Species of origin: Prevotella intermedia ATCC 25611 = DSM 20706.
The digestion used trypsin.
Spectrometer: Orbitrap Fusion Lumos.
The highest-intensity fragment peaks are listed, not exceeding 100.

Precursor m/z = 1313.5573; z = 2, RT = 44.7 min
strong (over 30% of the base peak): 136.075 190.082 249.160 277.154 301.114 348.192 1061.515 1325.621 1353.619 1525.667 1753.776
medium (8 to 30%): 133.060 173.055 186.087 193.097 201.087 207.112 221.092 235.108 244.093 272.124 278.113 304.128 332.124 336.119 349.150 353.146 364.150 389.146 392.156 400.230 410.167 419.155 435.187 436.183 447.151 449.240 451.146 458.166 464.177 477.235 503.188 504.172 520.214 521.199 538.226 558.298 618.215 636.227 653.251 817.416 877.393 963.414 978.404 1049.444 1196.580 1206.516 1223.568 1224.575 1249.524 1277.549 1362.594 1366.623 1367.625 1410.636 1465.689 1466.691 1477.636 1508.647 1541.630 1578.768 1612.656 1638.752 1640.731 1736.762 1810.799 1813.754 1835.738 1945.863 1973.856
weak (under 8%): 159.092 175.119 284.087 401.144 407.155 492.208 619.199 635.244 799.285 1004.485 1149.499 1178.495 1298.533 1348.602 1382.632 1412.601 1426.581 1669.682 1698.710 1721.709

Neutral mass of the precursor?
From (m/z − 1.00728) × 2 we get 2625.100 Da.

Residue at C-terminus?
N, that is, asparagine.

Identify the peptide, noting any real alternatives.
IYAEAGWNRYEGDLDGYDQGYGN
Certainty: 99%

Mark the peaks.
133.060 is y1; 136.075 is imm Y; 159.092 is imm W; 173.055 is y2-NH3; 186.087 is internal QG; 190.082 is y2; 193.097 is internal GY-CO; 201.087 is internal AE; 207.112 is internal YA-CO; 221.092 is internal GY; 235.108 is internal YA; 244.093 is internal DQ; 249.160 is a2; 272.124 is internal AEA; 277.154 is b2; 278.113 is internal GYG; 301.114 is internal DQG; 336.119 is y3-NH3; 348.192 is b3; 349.150 is internal QGY; 353.146 is y3; 364.150 is internal YAE; 392.156 is y4-H2O; 407.155 is internal YDQ; 410.167 is y4; 435.187 is internal YAEA; 449.240 is a4; 451.146 is internal DGYD; 464.177 is internal GYDQ; 477.235 is b4; 521.199 is y5-NH3; 538.226 is y5; 635.244 is y6-H2O; 636.227 is y6-NH3; 653.251 is y6; 799.285 is y7-NH3; 877.393 is b15++; 1061.515 is b9; 1196.580 is a10; 1224.575 is b10; 1325.621 is a11; 1353.619 is b11; 1410.636 is b12; 1508.647 is b13-NH3; 1525.667 is b13; 1638.752 is b14; 1721.709 is y15; 1736.762 is b15-NH3; 1753.776 is b15; 1810.799 is b16; 1835.738 is y16; 1945.863 is a17; 1973.856 is b17